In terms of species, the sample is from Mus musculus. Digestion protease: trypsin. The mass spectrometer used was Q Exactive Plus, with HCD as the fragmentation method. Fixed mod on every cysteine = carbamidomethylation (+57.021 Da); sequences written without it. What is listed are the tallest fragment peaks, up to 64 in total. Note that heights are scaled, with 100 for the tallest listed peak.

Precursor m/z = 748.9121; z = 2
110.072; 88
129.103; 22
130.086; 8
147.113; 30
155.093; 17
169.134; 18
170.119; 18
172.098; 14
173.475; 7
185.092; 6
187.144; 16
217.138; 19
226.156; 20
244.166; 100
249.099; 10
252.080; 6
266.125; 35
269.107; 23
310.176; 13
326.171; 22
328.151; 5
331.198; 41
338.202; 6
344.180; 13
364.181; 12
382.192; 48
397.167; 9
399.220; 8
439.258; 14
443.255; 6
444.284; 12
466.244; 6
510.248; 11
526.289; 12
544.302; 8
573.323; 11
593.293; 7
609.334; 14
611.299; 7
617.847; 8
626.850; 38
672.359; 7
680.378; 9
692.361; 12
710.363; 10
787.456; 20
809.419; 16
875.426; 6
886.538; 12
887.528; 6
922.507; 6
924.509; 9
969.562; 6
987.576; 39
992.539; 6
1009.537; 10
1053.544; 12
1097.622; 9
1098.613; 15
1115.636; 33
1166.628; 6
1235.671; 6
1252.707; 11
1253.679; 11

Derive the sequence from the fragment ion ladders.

At charge 2+, a precursor m/z of 748.9121 gives a neutral mass of 1495.810 Da.

y series, reading in from the C-terminus, initial value water plus a proton (19.018):
y1 147.113: +128.095 = K
y2 244.166: +97.053 = P
y3 331.198: +87.032 = S
y4 444.284: +113.086 = L/I
y5 573.323: +129.039 = E
y 787.456: +214.133 = perhaps L/I + T (order unknown)
y 886.538: +99.082 = V
y 987.576: +101.038 = T
y 1115.636: +128.060 = Q
y 1252.707: +137.071 = H
Beyond the last y ion, up to the whole peptide (MH+): 244.11 = perhaps F + P, or L/I + M (order unknown)

b ladder (N-terminus first), start = proton (1.007):
b 382.192: +381.185 = an unread stretch
b 510.248: +128.056 = Q
b 611.299: +101.051 = T
b 710.363: +99.064 = V
b 924.509: +214.146 = perhaps L/I + T (order unknown)
b 1053.544: +129.035 = E
b 1166.628: +113.084 = L/I
From the final b ion to the full peptide (MH+, water subtracted): 312.18 = an unread stretch

Sequence with mass gaps: <gap 244.11>HQTV<gap 214.146>ELSPK. Each L may be isoleucine.

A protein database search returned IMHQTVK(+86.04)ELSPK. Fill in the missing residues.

- IM: calculated 244.125, observed 244.11
- K(+86.04): calculated 214.132, observed 214.146
Its calculated mass is 1495.807 Da, and the precursor gives 1495.810.

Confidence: probable
Peak labels: 110.072 (Imm-H); 129.103 (y1-H2O); 130.086 (y1-NH3); 147.113 (y1); 185.092 (SP internal); 217.138 (a2); 226.156 (y2-H2O); 244.166 (y2); 266.125 (HQ internal); 269.107 (MH internal); 326.171 (K(+86.04)E-H2O internal); 331.198 (y3); 344.180 (K(+86.04)E internal); 364.181 (b3-H2O); 382.192 (b3); 397.167 (MHQ internal); 444.284 (y4); 466.244 (HQTV internal); 510.248 (b4); 544.302 (TVK(+86.04)E internal); 573.323 (y5); 593.293 (b5-H2O); 611.299 (b5); 617.847 (y10-H2O++); 626.850 (y10++); 710.363 (b6); 787.456 (y6); 886.538 (y7); 924.509 (b7); 969.562 (y8-H2O); 987.576 (y8); 1053.544 (b8); 1097.622 (y9-H2O); 1098.613 (y9-NH3); 1115.636 (y9); 1166.628 (b9); 1235.671 (y10-NH3); 1252.707 (y10)